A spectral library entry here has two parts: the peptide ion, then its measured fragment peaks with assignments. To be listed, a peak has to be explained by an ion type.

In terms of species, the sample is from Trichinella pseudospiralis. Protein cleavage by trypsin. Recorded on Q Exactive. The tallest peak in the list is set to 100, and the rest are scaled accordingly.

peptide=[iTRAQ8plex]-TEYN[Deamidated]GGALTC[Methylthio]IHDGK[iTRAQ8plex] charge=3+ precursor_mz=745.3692
110.071	100	H immonium
136.075	24	Y immonium
251.148	7	IH internal
253.092	20	HD internal
301.113	6	N[Deamidated]GGA internal
380.712	44	y4^2
406.252	15	b1
451.313	21	y1
508.334	52	y2
517.287	7	b2-H2O
535.296	29	b2
623.359	47	y3
670.363	7	a3
698.360	21	b3
711.356	6	y11^2
760.419	36	y4
813.384	36	b4
927.428	25	b6
970.464	7	a7
998.464	45	b7
1022.498	6	y6
1111.546	12	b8
1123.540	7	y7
1194.588	8	b9-H2O
1212.597	5	b9
1361.591	9	b10
Estimated confidence: 99%